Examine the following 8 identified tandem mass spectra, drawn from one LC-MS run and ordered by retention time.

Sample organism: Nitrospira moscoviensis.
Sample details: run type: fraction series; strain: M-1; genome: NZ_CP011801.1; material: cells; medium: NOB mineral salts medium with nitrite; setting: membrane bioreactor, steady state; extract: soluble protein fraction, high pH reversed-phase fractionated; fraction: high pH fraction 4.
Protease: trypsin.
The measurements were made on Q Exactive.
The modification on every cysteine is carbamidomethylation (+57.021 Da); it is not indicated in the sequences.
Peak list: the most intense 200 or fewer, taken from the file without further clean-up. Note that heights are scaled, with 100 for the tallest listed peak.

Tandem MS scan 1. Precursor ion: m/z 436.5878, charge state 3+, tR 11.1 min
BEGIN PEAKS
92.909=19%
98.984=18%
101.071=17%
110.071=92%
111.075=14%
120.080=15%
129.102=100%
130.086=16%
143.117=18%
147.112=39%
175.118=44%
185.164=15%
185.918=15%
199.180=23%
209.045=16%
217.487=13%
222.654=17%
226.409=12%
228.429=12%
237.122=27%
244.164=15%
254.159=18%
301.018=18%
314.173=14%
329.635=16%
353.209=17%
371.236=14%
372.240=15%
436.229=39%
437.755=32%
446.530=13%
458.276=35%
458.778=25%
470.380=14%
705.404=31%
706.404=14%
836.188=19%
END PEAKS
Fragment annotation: 147.112: y1 +K | 244.164: y2 +P | 705.404: y6 | 353.209: y6 2+ | 458.276: y8 2+ +PI | 129.102: y1-H2O | 130.086: y1-NH3 | 237.122: b4-NH3 2+ | 110.071: imm H | 111.075: imm H 13C | 458.778: y8 2+ 13C | 706.404: y6 13C
Possible peptides:
1) KTYPIHRPAPK | fairly high, 90%
Error: -7.2 ppm; Precursor neutral mass: 1306.742 Da; Residues whose order the peaks leave open: K1-Y3, P4-I5, H6-A9

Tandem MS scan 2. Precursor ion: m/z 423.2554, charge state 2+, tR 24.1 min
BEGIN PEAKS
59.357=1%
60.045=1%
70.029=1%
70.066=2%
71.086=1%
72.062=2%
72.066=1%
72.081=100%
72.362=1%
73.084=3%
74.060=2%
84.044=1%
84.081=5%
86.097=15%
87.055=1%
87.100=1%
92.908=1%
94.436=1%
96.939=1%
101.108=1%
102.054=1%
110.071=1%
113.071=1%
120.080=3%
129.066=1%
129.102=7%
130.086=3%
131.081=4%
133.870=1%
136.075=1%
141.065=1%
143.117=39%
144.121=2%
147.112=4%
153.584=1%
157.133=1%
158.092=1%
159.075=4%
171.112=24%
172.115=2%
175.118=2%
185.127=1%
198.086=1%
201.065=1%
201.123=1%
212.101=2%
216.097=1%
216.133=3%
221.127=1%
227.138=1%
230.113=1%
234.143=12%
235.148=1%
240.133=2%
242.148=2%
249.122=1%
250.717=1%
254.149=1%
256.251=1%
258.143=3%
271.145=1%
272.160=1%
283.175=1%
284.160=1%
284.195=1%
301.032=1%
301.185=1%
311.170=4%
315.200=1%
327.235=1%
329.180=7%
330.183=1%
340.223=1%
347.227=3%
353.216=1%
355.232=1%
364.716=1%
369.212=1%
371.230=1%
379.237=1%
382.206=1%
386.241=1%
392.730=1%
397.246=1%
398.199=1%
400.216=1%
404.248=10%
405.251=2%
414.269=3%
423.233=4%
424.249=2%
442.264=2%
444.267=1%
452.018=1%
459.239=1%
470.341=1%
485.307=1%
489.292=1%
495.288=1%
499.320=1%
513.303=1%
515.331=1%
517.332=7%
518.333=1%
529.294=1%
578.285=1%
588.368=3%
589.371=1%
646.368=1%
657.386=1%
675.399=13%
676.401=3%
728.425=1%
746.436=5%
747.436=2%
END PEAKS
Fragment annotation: 147.112: y1 +K | 234.143: y2 +S | 347.227: y3 +L | 404.248: y4 +G | 517.332: y5 +L | 588.368: y6 +A | 675.399: y7 +S | 746.436: y8 +A | 171.112: b2 +VA | 258.143: b3 +S | 329.180: b4 +A | 442.264: b5 +L | 129.102: y1-H2O | 130.086: y1-NH3 | 216.133: y2-H2O | 386.241: y4-H2O | 499.320: y5-H2O | 657.386: y7-H2O | 728.425: y8-H2O | 364.716: y8-H2O 2+ | 240.133: b3-H2O | 311.170: b4-H2O | 143.117: a2 | 301.185: a4 | 414.269: a5 | 131.081: int(AS-CO) | 141.065: int(AS-H2O) | 157.133: int(AL-CO) | 159.075: int(AS) | 185.127: int(AL) | 201.123: int(LS) | 212.101: int(ASA-H2O) | 230.113: int(ASA) | 242.148: int(ALG) | 254.149: int(SAL-H2O) | 272.160: int(SAL) | 284.195: int(LGL) | 355.232: int(ALGL) | 60.045: imm S | 72.081: imm V | 84.081: imm K-NH3 | 86.097: imm L/I | 101.108: imm K | 73.084: imm V 13C | 87.100: imm L/I 13C | 144.121: a2 13C | 172.115: b2 13C | 235.148: y2 13C | 330.183: b4 13C | 405.251: y4 13C | 518.333: y5 13C | 589.371: y6 13C | 676.401: y7 13C | 747.436: y8 13C
Possible peptides:
1) VASALGLSK | high, 99%
Error: -6.6 ppm; Precursor neutral mass: 844.496 Da; Residues whose order the peaks leave open: none

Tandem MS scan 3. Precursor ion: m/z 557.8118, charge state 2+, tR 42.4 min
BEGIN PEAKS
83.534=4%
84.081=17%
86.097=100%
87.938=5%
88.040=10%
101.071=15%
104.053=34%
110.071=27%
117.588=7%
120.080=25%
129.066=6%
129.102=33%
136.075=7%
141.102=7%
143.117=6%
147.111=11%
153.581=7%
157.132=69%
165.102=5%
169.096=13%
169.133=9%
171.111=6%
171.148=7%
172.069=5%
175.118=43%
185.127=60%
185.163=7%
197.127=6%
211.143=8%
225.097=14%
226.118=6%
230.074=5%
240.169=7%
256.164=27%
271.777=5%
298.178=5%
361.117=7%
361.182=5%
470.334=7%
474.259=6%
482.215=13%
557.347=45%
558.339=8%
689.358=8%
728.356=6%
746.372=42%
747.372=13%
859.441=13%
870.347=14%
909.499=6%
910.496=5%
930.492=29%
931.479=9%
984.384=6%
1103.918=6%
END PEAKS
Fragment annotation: 175.118: y1 +R | 361.182: y3 +AD | 474.259: y4 +L | 689.358: y6 +SQ | 746.372: y7 +G | 930.492: y9 +AL | 185.127: b2 +AI | 256.164: b3 +A | 728.356: y7-H2O | 157.132: a2 | 143.117: int(LG-CO) | 171.111: int(LG) | 86.097: imm L/I | 88.040: imm D | 101.071: imm Q | 747.372: y7 13C
Possible peptides:
1) AIALGSQLADR | high, 99%
Error: -4.6 ppm; Precursor neutral mass: 1113.609 Da; Residues whose order the peaks leave open: A1-I2, S6-Q7, A9-D10

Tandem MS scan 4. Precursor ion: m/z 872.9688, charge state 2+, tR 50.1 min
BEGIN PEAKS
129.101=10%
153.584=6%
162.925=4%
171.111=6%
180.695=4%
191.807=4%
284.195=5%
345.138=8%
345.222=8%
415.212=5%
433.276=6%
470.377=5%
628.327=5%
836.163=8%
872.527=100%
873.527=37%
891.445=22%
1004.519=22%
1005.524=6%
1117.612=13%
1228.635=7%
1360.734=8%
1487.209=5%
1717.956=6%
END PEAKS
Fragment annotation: 433.276: y4 | 891.445: y8 | 1004.519: y9 +I | 1117.612: y10 +L | 171.111: b2 +LG | 284.195: b3 +L | 628.327: b6 +TDQ | 129.101: y1-H2O | 1228.635: y11-NH3 | 345.138: int(TDQ) | 1005.524: y9 13C
Possible peptides:
1) LGLTDQLINTNETGKK | fairly high, 90%
Error: -7.8 ppm; Precursor neutral mass: 1743.923 Da; Residues whose order the peaks leave open: L1-G2, T4-Q6, N9-E12, T13-K16

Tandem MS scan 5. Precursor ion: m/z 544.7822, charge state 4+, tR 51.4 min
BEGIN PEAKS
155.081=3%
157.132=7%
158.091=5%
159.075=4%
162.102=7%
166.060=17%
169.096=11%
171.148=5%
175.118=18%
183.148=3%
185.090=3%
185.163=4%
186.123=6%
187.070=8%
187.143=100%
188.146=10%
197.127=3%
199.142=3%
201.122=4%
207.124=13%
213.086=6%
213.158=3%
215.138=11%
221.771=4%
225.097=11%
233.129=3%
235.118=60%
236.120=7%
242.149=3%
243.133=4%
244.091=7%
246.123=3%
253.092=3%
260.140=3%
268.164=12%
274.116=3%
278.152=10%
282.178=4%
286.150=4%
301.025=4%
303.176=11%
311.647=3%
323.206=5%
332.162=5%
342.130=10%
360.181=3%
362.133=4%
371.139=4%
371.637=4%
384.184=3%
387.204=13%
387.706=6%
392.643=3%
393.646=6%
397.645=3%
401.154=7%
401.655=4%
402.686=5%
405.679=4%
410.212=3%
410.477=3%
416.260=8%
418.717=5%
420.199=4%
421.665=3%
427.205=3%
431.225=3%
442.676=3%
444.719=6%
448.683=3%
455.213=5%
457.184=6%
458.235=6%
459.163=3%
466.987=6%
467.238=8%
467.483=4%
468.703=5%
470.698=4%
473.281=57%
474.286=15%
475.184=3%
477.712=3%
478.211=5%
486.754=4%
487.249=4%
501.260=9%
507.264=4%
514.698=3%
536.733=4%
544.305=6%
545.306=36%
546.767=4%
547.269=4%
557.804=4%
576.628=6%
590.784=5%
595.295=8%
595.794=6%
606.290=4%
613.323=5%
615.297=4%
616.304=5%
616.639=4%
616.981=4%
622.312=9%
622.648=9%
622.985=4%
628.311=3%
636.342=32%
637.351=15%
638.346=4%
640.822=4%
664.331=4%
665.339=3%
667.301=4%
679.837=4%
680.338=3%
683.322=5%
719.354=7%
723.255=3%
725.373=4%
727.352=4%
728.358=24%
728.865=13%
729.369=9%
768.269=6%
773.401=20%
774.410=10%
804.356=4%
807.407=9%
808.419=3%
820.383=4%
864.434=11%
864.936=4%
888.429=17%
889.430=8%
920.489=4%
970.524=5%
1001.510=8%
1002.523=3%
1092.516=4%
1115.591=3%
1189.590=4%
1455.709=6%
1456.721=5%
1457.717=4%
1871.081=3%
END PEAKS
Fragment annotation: 175.118: y1 +R | 303.176: y3 +GA | 416.260: y4 +I | 473.281: y5 +G | 636.342: y6 +Y | 773.401: y7 +H | 387.204: y7 2+ | 888.429: y8 +D | 444.719: y8 2+ | 1001.510: y9 +I | 501.260: y9 2+ | 557.804: y10 2+ +L | 679.837: y12 2+ +DE | 1455.709: y13 +P | 728.358: y13 2+ | 864.434: y16 2+ +SGK | 576.628: y16 3+ | 622.312: y17 3+ +H | 466.987: y17 4+ | 215.138: b2 +TI | 467.238: b9 2+ | 158.091: y1-NH3 | 286.150: y3-NH3 | 613.323: y11-H2O 2+ | 719.354: y13-H2O 2+ | 197.127: b2-H2O | 458.235: b9-H2O 2+ | 187.143: a2 | 185.090: int(PD-CO) | 186.123: int(GK) | 207.124: int(PH-CO) | 213.086: int(PD) | 225.097: int(HS) | 235.118: int(PH) | 242.149: int(IGA) | 243.133: int(EL) | 253.092: int(DH) | 342.130: int(PDE) | 410.212: int(HSGK) | 455.213: int(PDEL) | 507.264: int(PHSGK) | 683.322: int(PDELID) | 188.146: a2 13C | 236.120: int(PH) 13C | 387.706: y7 2+ 13C | 474.286: y5 13C | 622.648: y17 3+ 13C | 622.985: y17 3+ 13C2 | 637.351: y6 13C | 680.338: y12 2+ 13C | 728.865: y13 2+ 13C | 729.369: y13 2+ 13C2 | 774.410: y7 13C | 864.936: y16 2+ 13C | 889.430: y8 13C | 1002.523: y9 13C | 1456.721: y13 13C | 1457.717: y13 13C2
Possible peptides:
1) TIPHSGKPDELIDHYGIGAR | high, 99%
Error: -3.5 ppm; Precursor neutral mass: 2175.100 Da; Residues whose order the peaks leave open: T1-I2, S5-K7, G18-A19

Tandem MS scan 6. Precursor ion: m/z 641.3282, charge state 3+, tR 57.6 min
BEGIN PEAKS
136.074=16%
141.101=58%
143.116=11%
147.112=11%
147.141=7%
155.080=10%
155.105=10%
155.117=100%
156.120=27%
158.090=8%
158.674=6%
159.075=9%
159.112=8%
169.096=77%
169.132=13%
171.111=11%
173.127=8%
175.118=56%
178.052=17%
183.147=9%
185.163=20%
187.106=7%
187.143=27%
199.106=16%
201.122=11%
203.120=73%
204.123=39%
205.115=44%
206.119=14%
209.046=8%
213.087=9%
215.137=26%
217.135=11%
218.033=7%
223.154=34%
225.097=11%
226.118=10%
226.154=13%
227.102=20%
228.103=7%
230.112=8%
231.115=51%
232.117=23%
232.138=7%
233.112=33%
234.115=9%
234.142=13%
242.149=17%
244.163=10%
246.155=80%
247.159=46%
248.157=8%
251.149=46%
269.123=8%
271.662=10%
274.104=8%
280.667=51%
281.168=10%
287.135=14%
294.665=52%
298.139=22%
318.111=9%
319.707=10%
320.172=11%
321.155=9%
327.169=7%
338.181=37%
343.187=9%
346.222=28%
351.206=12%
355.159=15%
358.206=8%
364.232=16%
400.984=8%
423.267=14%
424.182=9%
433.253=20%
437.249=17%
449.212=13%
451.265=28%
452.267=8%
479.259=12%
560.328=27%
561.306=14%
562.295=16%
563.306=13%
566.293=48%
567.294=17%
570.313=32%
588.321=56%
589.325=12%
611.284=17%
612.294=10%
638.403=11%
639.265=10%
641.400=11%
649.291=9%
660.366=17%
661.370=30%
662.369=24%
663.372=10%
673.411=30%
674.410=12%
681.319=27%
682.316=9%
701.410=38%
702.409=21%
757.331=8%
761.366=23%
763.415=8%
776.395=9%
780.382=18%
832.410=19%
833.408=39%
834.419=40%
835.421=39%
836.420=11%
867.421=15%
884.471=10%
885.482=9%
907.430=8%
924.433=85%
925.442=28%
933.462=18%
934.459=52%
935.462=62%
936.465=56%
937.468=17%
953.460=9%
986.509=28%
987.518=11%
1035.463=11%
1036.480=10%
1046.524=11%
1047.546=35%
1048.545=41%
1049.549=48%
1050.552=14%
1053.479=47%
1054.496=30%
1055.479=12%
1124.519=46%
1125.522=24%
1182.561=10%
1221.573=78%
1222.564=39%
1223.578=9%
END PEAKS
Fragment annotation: 175.118: y1 +R | 338.181: y2 +Y | 437.249: y3 +V | 566.293: y4 +E | 681.319: y5 +D | 780.382: y6 +V | 867.421: y7 +S | 924.433: y8 +G | 1053.479: y9 +E | 1124.519: y10 +A | 1221.573: y11 +P | 611.284: y11 2+ | 251.149: b2 +HL | 364.232: b3 +L | 451.265: b4 +S | 588.321: b5 +H | 294.665: b5 2+ | 701.410: b6 +L | 351.206: b6 2+ | 158.090: y1-NH3 | 320.172: y2-H2O | 321.155: y2-NH3 | 1035.463: y9-H2O | 346.222: b3-H2O | 433.253: b4-H2O | 570.313: b5-H2O | 223.154: a2 | 423.267: a4 | 560.328: a5 | 673.411: a6 | 274.104: int(EGS) | 298.139: int(PAE) | 355.159: int(PAEG) | 136.074: imm Y | 452.267: b4 13C | 567.294: y4 13C | 589.325: b5 13C | 674.410: a6 13C | 682.316: y5 13C | 702.409: b6 13C | 925.442: y8 13C | 1125.522: y10 13C
Possible peptides:
1) HLLSHLPAEGSVDEVYR | high, 99%
Error: -3.4 ppm; Precursor neutral mass: 1920.963 Da; Residues whose order the peaks leave open: H1-L2

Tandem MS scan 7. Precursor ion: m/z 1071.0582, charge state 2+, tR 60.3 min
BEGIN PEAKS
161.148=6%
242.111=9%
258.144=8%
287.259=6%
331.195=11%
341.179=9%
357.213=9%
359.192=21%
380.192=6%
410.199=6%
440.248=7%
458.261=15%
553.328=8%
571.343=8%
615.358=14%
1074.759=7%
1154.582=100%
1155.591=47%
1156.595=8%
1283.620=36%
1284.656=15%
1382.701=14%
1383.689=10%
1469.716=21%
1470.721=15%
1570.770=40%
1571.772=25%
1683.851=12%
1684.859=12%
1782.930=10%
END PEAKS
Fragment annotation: 615.358: y6 | 1154.582: y12 | 1283.620: y13 +E | 1382.701: y14 +V | 1469.716: y15 +S | 1570.770: y16 +T | 1683.851: y17 +I | 1782.930: y18 +V | 359.192: b4 | 458.261: b5 +V | 571.343: b6 +I | 242.111: b3-H2O | 341.179: b4-H2O | 440.248: b5-H2O | 553.328: b6-H2O | 331.195: a4 | 258.144: int(TGV) | 357.213: int(TGVV) | 1155.591: y12 13C | 1156.595: y12 13C2 | 1470.721: y15 13C | 1571.772: y16 13C | 1684.859: y17 13C
Possible peptides:
1) TTGVVITSVEPGGQAEAAGLQR | fairly high, 90%
Error: -4.9 ppm; Precursor neutral mass: 2140.102 Da; Residues whose order the peaks leave open: T1-V4, P11-E16, A17-R22

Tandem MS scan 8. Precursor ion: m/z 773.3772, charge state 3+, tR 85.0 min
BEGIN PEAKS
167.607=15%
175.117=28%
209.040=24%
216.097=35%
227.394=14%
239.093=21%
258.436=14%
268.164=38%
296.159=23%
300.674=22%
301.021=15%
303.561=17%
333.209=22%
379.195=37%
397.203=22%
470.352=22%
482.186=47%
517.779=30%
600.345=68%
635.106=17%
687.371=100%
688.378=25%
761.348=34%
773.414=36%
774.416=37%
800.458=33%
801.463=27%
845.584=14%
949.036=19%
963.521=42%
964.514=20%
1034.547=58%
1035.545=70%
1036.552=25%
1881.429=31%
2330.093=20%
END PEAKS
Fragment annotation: 175.117: y1 +R | 600.345: y5 | 300.674: y5 2+ | 687.371: y6 +S | 800.458: y7 +I | 963.521: y8 +Y | 761.348: b7 | 268.164: int(LPG) | 482.186: int(PGPDD) | 688.378: y6 13C | 801.463: y7 13C
Possible peptides:
1) APDSNYLPGPDDIYISPSQIR | fairly high, 90%
Error: -5.5 ppm; Precursor neutral mass: 2317.110 Da; Residues whose order the peaks leave open: A1-L7, P8-I13, P17-I20